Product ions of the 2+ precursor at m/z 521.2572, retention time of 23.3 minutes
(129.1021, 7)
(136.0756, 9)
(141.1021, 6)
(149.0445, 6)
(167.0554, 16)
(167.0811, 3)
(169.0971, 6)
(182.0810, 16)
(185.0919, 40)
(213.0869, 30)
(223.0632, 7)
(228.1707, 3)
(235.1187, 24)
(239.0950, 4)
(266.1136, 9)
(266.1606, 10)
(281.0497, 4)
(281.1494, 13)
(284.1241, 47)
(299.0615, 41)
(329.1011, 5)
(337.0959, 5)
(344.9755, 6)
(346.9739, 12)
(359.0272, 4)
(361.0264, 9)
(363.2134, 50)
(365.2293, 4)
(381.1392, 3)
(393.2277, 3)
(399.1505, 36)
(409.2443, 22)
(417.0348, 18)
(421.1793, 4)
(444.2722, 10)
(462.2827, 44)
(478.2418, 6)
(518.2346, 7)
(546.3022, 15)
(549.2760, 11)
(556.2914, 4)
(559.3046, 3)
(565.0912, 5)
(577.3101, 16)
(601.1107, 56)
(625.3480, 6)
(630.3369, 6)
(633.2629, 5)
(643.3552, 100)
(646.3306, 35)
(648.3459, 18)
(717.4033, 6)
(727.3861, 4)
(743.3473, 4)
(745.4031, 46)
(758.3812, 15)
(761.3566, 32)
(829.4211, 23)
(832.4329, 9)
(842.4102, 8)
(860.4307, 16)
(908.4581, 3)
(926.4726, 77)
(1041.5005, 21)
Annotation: y1 (182.0810); y2 (281.1494); y3 (409.2443); y4 (546.3022); y5 (643.3552); y6 (758.3812); y7 (829.4211); y8 (926.4726); b2 (213.0869); b3 (284.1241); b4 (399.1505); b6 (633.2629); b7 (761.3566); b8 (860.4307); y8-H2O (908.4581); b3-H2O (266.1136); b4-H2O (381.1392); b7-H2O (743.3473); b8-H2O (842.4102); a2 (185.0919); a8 (832.4329); p (1041.5005); internal PA-CO (141.1021); internal PA (169.0971); internal KV (228.1707); internal PH (235.1187); internal HK (266.1606); internal PHK (363.2134); internal HKV (365.2293); internal ADPH (421.1793); internal PHKV (462.2827); internal DPHK (478.2418); internal PADPH (518.2346); internal PADPHK (646.3306); imm Y (136.0756)
Leading candidate: DPADPHKVY, firm, 99%
PTMs: none
Chemical formula: C47H68N12O15
Organism: Homo sapiens
Neutral mass: 1040.500 Da
Order taken from the database: none

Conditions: Species of origin: Homo sapiens. Sample conditions: strain: C1R.B*35:01; material: B-lymphoblastoid cells; genotype: transfected with HLA-B*35:01; treatment: uninfected; extract: HLA class I peptides immunopurified with W6/32 antibody; fraction: pool 7. No digest: the peptides were measured without adding a protease. What were the spectra measured on? Q Exactive.